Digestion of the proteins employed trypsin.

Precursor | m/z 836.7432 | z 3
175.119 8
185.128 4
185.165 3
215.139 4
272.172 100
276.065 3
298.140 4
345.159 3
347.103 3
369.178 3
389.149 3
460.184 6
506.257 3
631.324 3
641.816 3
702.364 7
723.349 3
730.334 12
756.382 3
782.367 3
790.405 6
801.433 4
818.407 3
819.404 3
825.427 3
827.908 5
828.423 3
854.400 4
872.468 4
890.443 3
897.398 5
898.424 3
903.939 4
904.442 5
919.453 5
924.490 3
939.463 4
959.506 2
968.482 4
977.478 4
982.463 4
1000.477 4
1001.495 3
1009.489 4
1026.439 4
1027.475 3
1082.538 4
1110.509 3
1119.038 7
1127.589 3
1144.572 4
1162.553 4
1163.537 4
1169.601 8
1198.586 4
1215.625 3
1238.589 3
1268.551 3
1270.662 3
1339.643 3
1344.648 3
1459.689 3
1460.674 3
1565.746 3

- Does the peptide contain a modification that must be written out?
  Yes, the peptide bears carbamidomethylation on C3.

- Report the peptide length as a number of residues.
  The peptide has 23 residues.

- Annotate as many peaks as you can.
  * 175.119 = y1
* 185.128 = b2
* 272.172 = y2
* 276.065 = internal C(cam)D
* 298.140 = internal PAE
* 345.159 = b3
* 347.103 = internal AC(cam)D
* 369.178 = internal PAEA
* 389.149 = internal C(cam)DL
* 460.184 = b4
* 631.324 = y5
* 702.364 = y6
* 801.433 = y7
* 854.400 = b16^2
* 872.468 = y8
* 903.939 = b17^2
* 904.442 = b17^2 isotope
* 939.463 = b18^2
* 968.482 = y18^2
* 1001.495 = y9
* 1082.538 = y20^2
* 1110.509 = b10
* 1119.038 = b21^2
* 1162.553 = y21^2
* 1169.601 = y11
* 1238.589 = b11
* 1270.662 = y12
* 1339.643 = b12

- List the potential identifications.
  IAC(cam)DLVDEGHKTPAEAVAMIDPR
Probability: 99%
Other contenders: n/a